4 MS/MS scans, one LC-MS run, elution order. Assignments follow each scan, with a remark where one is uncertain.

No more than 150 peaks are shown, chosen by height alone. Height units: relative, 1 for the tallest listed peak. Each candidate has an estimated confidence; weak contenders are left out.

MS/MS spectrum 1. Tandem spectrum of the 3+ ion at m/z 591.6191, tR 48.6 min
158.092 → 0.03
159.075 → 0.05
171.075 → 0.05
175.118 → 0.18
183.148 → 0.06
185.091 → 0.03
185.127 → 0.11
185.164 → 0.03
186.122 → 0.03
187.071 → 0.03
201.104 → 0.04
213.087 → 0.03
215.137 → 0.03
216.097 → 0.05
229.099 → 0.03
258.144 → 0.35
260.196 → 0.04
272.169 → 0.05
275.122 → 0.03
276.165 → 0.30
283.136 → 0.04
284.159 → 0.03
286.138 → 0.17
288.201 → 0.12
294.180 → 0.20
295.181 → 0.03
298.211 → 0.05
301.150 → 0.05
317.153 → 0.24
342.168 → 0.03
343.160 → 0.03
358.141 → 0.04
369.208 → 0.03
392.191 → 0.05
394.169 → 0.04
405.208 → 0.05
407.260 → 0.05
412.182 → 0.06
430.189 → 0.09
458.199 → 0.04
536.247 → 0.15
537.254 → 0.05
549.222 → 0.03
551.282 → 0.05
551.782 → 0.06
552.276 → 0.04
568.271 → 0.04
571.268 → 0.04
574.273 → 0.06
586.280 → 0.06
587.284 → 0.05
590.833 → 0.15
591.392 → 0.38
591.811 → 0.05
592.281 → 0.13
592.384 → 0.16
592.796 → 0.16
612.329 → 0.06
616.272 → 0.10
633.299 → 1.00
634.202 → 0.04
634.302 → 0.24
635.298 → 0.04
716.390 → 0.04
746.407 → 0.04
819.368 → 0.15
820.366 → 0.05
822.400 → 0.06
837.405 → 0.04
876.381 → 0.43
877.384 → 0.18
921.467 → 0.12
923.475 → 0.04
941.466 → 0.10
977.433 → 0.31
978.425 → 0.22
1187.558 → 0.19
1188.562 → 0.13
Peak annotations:
- 175.118: y1+
- 276.165: y2+
- 405.208: y3+
- 536.247: y4+
- 633.299: y5+
- 317.153: y5++
- 819.368: y7+
- 876.381: y8+
- 977.433: y9+
- 1187.558: y11+
- 286.138: b2+
- 343.160: b3+
- 586.280: b5+
- 342.168: b6++
- 158.092: y1-NH3+
- 616.272: y5-NH3+
- 430.189: y8-NH3++
- 568.271: b5-H2O+
- 258.144: a2+
- 159.075: internal-TG
- 185.091: internal-DP-CO
- 186.122: internal-GK
- 187.071: internal-GE
- 201.104: internal-PM-CO
- 213.087: internal-DP
- 215.137: internal-LT
- 216.097: internal-TGG
- 229.099: internal-PM
- 301.150: internal-GKD
- 358.141: internal-EPM
- 369.208: internal-PLTG
- 537.254: y4+ iso1
- 634.302: y5+ iso1
- 820.366: y7+ iso1
- 877.384: y8+ iso1
- 1188.562: y11+ iso1
Peptide call: VE(cam)GKDPLTGGEPMETR
Confidence: medium, 65%
Other candidates: (cam)-VEGKDPLTGGEPMETR - very low, 10%
The fragments leave the site open.

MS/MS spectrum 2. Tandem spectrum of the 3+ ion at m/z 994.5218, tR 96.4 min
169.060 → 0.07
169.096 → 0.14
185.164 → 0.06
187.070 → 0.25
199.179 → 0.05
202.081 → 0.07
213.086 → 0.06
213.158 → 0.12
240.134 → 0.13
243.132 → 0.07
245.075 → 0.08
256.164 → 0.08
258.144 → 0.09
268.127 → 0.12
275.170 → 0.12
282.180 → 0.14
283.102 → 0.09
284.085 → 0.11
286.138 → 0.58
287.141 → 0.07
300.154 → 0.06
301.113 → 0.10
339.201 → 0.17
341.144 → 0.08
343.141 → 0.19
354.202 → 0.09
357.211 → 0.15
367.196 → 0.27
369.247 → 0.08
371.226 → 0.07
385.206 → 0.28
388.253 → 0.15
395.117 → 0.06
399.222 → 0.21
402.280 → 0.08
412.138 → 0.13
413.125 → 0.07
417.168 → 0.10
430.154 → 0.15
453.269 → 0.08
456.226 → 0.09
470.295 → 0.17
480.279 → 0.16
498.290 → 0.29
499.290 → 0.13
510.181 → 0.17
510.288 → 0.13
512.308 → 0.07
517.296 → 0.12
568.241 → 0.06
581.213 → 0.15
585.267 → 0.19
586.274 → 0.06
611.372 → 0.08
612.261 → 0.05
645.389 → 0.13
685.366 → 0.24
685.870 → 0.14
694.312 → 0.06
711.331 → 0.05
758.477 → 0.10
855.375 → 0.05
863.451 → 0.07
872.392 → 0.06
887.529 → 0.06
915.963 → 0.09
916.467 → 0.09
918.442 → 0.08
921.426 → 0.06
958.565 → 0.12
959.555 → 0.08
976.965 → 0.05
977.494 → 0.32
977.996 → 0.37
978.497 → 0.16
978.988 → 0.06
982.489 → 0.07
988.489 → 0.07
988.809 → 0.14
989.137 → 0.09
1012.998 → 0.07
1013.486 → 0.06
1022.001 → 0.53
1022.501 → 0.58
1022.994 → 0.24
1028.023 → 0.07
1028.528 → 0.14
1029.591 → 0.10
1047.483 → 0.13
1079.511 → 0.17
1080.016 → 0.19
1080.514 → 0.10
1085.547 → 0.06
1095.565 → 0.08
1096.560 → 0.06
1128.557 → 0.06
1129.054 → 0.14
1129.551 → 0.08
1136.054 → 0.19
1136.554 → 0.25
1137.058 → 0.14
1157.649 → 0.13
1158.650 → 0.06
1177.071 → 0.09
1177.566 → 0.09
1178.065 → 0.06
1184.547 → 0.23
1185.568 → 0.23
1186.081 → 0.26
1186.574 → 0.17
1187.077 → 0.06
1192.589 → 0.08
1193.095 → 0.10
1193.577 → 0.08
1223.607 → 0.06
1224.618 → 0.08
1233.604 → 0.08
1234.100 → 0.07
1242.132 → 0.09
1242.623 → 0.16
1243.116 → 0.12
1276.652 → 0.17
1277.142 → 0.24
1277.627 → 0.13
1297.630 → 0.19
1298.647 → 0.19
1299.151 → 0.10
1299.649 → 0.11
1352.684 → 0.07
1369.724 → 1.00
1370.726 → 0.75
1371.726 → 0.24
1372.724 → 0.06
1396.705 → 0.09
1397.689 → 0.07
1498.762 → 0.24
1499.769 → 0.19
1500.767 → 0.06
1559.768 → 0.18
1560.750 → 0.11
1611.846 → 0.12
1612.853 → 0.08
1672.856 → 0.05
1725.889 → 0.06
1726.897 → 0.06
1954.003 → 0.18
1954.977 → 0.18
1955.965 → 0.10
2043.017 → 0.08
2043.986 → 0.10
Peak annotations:
- 1028.528: y17++
- 1242.623: y21++
- 399.222: b4+
- 498.290: b5+
- 611.372: b6+
- 1725.889: b15+
- 863.451: b15++
- 2043.017: b18+
- 1022.001: b18++
- 1177.071: y20-H2O++
- 480.279: b5-H2O+
- 1012.998: b18-H2O++
- 1013.486: b18-NH3++
- 371.226: a4+
- 470.295: a5+
- 499.290: b5+ iso1
- 1022.501: b18++ iso1
- 1022.994: b18++ iso2
- 1177.566: y20-H2O++ iso1
- 1178.065: y20-H2O++ iso2
- 1243.116: y21++ iso1
- 1726.897: b15+ iso1
Peptide call: GVIEVIAFPDLYRDHADMIVPEQVVR
Confidence: low, 40%
Other candidates: n/a

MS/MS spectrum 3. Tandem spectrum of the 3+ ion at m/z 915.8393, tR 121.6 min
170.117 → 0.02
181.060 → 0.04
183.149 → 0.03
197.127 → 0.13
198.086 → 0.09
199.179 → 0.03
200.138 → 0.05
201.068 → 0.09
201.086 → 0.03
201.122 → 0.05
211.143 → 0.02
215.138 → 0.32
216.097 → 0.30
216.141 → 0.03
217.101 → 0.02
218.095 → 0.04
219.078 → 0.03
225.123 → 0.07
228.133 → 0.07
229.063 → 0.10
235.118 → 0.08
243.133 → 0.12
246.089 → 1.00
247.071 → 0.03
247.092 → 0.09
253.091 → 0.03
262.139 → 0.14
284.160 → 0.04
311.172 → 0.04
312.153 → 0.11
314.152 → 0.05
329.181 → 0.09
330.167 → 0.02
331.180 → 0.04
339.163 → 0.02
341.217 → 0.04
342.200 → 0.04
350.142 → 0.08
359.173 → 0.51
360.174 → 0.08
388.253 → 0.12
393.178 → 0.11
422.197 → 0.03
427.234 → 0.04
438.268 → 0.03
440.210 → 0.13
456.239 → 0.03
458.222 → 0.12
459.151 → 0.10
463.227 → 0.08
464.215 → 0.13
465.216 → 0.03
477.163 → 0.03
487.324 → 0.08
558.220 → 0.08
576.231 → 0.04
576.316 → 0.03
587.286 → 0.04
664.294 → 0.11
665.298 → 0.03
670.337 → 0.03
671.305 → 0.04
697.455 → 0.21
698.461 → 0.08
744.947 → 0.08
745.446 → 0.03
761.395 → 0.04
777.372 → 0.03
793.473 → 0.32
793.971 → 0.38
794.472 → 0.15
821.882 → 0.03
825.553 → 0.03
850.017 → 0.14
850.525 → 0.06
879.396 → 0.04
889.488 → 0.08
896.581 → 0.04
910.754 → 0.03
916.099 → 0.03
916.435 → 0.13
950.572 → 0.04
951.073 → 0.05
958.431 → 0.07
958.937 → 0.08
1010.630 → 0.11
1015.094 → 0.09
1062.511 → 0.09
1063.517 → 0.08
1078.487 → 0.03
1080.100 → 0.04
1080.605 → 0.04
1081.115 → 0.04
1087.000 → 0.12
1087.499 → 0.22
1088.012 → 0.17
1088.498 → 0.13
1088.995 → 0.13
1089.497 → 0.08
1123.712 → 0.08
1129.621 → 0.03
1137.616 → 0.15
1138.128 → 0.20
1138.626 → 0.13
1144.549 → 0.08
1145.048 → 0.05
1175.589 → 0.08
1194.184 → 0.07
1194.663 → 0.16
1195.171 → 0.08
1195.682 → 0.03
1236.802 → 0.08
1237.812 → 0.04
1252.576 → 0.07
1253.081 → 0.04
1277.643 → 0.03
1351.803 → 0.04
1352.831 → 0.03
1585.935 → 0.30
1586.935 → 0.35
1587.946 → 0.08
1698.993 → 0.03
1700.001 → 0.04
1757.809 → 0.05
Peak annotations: no assignments
Peptide call: no reliable match

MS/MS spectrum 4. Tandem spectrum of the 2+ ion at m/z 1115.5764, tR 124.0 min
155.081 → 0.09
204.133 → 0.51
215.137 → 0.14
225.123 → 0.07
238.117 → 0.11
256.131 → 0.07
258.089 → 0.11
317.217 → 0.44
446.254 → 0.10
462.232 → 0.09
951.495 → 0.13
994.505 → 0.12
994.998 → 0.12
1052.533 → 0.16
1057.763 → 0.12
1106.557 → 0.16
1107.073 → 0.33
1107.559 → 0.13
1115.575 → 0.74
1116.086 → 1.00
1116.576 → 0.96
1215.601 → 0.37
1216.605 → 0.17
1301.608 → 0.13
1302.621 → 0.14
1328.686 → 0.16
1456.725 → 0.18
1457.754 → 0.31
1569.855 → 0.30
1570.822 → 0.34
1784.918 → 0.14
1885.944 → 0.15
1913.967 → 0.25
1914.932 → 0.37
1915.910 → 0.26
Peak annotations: no assignments
Peptide call: none found

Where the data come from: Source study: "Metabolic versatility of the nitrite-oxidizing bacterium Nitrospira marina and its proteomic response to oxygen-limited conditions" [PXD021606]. The biological material was derived from Nitrospira marina Nb-295. Sample conditions: strain: Nb-295; material: cells. For digestion, trypsin was used. The experiment used Q Exactive as its mass spectrometer.